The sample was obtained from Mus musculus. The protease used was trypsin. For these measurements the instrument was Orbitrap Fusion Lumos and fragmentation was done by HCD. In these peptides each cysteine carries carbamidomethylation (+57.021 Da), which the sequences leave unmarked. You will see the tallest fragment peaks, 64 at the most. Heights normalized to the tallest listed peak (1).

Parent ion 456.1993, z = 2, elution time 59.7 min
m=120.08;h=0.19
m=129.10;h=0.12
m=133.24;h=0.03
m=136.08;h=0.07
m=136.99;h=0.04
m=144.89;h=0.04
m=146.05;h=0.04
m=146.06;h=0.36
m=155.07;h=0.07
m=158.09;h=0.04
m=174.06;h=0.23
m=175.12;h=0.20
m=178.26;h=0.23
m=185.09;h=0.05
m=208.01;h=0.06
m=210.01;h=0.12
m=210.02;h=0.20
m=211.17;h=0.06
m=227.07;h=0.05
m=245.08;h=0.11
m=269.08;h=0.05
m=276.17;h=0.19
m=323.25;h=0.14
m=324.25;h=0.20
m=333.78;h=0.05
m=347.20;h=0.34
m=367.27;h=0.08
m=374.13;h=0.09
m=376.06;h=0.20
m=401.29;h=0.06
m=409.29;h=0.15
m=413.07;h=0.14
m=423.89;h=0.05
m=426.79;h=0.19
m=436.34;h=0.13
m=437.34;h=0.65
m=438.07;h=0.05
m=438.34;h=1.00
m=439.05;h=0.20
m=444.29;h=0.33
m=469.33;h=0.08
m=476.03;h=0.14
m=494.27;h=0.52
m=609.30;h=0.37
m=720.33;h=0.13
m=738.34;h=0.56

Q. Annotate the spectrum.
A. 120.08 is imm. F, 146.06 is a(1), 158.09 is y(1)-NH3, 174.06 is b(1), 175.12 is y(1), 276.17 is y(2), 347.20 is y(3), 494.27 is y(4), 609.30 is y(5), 720.33 is y(6)-H2O, 738.34 is y(6)

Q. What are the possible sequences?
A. [Acetyl]-MEDFATR
Confidence: 0.99
Alternative assignments: none